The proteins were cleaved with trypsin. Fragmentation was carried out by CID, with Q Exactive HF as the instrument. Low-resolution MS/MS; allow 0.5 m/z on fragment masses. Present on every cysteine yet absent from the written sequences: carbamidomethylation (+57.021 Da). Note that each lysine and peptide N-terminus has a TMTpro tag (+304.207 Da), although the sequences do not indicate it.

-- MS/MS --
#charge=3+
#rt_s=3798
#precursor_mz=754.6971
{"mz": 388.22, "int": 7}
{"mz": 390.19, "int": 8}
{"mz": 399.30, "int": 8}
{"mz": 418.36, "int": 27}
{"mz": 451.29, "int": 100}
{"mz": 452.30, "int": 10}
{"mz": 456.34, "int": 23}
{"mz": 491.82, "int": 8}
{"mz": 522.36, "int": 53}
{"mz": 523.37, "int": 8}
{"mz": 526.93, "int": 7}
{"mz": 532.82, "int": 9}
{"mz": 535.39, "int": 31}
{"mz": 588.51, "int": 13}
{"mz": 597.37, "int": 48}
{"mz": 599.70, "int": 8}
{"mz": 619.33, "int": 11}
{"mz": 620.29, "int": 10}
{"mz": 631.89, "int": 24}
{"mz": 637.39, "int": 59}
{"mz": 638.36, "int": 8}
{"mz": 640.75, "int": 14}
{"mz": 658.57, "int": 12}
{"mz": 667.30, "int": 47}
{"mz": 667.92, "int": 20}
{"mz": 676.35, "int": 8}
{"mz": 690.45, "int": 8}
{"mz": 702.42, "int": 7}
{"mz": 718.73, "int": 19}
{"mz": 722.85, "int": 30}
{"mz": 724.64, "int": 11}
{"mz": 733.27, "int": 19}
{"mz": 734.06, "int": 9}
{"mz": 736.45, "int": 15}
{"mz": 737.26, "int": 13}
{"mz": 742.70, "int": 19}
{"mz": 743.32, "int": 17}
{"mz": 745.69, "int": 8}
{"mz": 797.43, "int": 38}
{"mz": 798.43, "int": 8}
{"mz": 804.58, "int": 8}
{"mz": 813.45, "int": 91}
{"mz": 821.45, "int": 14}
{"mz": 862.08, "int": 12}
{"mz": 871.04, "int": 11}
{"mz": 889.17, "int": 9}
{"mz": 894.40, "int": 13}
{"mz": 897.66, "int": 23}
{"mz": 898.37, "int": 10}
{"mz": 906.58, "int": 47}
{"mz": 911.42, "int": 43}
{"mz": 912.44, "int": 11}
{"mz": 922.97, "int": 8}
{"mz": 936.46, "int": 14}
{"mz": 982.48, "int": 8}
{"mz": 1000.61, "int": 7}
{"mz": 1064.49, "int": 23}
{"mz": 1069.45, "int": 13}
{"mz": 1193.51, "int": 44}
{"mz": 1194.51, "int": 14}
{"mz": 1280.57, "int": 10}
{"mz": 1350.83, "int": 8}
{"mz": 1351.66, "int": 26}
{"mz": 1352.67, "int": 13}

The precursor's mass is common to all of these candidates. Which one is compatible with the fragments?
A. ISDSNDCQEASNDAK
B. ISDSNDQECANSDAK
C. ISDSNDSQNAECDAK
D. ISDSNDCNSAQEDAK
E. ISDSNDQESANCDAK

E, sequence ISDSNDQESANCDAK. How many b and y ions match? 8 for A, 14 for B, 10 for C, 10 for D and 21 for E.

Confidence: 99%
Assigned peaks: {"399.30": "y4++", "418.36": "b1", "451.29": "y1", "452.30": "y1 isotope", "456.34": "y5++", "491.82": "y6++", "522.36": "y2", "523.37": "y2 isotope", "532.82": "b7++", "535.39": "y7++", "588.51": "b8-H2O++", "597.37": "b8++", "599.70": "y8++", "631.89": "b9-H2O++", "637.39": "y3", "638.36": "y3 isotope", "640.75": "b9++", "667.30": "b10-H2O++", "676.35": "b10++", "733.27": "b11++", "797.43": "y4", "798.43": "y4 isotope", "813.45": "b12++", "821.45": "b5", "862.08": "b13-H2O++", "871.04": "b13++", "894.40": "y5-NH3", "906.58": "b14++", "911.42": "y5", "912.44": "y5 isotope", "922.97": "y14++", "936.46": "b6", "982.48": "y6", "1064.49": "b7", "1069.45": "y7", "1193.51": "b8", "1194.51": "b8 isotope", "1280.57": "b9", "1351.66": "b10", "1352.67": "b10 isotope"}